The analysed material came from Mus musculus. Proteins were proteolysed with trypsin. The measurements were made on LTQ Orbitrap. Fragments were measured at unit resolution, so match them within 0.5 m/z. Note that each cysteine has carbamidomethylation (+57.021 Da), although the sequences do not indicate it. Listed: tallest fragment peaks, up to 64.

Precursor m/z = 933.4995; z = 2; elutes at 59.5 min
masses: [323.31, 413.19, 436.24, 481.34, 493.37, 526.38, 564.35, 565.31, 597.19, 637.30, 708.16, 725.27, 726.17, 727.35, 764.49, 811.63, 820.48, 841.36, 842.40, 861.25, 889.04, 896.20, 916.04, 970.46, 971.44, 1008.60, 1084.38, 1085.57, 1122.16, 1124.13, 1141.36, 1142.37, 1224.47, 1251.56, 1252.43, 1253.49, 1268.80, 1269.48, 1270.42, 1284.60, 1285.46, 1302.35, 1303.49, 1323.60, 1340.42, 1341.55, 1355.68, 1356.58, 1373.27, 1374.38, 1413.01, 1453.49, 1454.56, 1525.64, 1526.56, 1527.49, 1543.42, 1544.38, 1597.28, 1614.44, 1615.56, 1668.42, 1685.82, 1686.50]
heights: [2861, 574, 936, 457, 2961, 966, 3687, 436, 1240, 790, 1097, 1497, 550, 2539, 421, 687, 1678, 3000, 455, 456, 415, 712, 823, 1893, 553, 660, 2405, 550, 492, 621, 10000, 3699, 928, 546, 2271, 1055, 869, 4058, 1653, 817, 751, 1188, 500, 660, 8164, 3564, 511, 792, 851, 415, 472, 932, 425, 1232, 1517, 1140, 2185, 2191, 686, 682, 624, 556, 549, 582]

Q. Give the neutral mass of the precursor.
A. 1864.984 Da, i.e. (m/z − 1.00728) × 2.

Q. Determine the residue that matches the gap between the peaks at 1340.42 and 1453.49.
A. They sit 113.07 apart, and that matches leucine or isoleucine (L/I) (residue mass 113.08).

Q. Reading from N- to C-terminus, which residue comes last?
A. R (arginine).

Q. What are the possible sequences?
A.
1. LLGEIAQGNENYAGIAAR[+6.0201]: 99%

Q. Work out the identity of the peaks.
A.
323.31	y3
413.19	b4
436.24	y4
493.37	y5
526.38	b5
564.35	y6
565.31	y6 13C
597.19	b6
708.16	b7-17
725.27	b7
726.17	b7 13C
727.35	y7
820.48	y16^2
841.36	y8
842.40	y8 13C
896.20	b9
970.46	y9
971.44	y9 13C
1084.38	y10
1085.57	y10 13C
1141.36	y11
1142.37	y11 13C
1251.56	y12-18
1252.43	y12-17
1253.49	y12-17 13C
1269.48	y12
1270.42	y12 13C
1284.60	b12-18
1302.35	b12
1303.49	b12 13C
1323.60	y13-17
1340.42	y13
1341.55	y13 13C
1355.68	b13-18
1356.58	b13-17
1453.49	y14
1454.56	y14 13C
1525.64	b15-18
1526.56	b15-17
1527.49	b15-17 13C
1543.42	b15
1544.38	b15 13C
1685.82	b17

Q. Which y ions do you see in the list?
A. y3, y4, y5, y6, y7, y8, y9, y10, y11, y12, y13, y14 and y16.